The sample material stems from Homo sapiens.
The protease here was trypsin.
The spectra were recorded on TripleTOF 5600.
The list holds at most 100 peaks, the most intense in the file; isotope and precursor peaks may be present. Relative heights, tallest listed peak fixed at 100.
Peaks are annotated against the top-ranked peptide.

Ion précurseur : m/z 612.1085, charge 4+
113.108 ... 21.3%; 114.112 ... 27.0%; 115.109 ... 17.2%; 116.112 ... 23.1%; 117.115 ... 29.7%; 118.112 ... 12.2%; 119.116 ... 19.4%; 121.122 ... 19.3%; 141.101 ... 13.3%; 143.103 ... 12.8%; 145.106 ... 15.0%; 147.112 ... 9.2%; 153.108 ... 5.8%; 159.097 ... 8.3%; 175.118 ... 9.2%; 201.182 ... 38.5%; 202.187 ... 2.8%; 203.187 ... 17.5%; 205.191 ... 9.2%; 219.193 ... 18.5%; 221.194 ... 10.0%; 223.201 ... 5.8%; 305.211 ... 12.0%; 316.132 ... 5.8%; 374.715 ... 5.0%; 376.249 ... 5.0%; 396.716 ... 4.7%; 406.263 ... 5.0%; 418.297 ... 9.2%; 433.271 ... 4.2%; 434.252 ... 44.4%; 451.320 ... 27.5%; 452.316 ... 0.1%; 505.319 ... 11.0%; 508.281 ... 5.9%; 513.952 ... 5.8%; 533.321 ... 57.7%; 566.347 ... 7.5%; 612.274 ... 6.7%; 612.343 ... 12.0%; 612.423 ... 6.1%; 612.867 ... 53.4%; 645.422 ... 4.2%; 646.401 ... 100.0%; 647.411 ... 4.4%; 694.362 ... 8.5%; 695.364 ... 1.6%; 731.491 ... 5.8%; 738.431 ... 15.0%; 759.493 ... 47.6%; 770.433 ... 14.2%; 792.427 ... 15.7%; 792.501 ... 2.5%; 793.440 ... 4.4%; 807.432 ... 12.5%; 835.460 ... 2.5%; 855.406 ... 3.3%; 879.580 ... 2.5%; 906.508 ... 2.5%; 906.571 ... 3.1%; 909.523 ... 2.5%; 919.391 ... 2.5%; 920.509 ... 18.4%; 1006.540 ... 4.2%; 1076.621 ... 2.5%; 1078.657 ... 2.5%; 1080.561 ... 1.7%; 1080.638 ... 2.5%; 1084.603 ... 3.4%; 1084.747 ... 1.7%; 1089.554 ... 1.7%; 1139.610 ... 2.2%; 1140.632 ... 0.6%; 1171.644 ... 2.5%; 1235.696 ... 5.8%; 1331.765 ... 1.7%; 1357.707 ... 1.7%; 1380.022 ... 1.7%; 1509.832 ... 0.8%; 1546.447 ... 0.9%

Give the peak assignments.
y1 +K[+304.2054] 451.320; y2 +D 566.347; y4 +PE 792.427; y4++ 396.716; y8++ 770.433; y8+++ 513.952; b1 +[+304.2054]-E 434.252; b2 +V 533.321; b3 +L 646.401; b4 +L 759.493; b5 +F 906.571; y8-CH4SO++ 738.431; y9-NH3++ 835.460; a1 406.263; a2 505.319; a4 731.491; internal PAM[+15.9949] 316.132; tag ion 305.211; tag reporter 113.108; tag reporter 114.112; tag reporter 115.109; tag reporter 116.112; tag reporter 117.115; tag reporter 118.112; tag reporter 119.116; tag reporter 121.122

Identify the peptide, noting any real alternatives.
[+304.2054]-EVLLFPAM[+15.9949]K[+304.2054]PEDK[+304.2054]
ID confidence: 0.99

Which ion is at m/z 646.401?
m/z 646.401 is assigned as b3, that is, the first 3 residues (EVL), charge 1+.

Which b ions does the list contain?
b1, b2, b3, b4 and b5.

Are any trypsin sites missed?
No site was missed.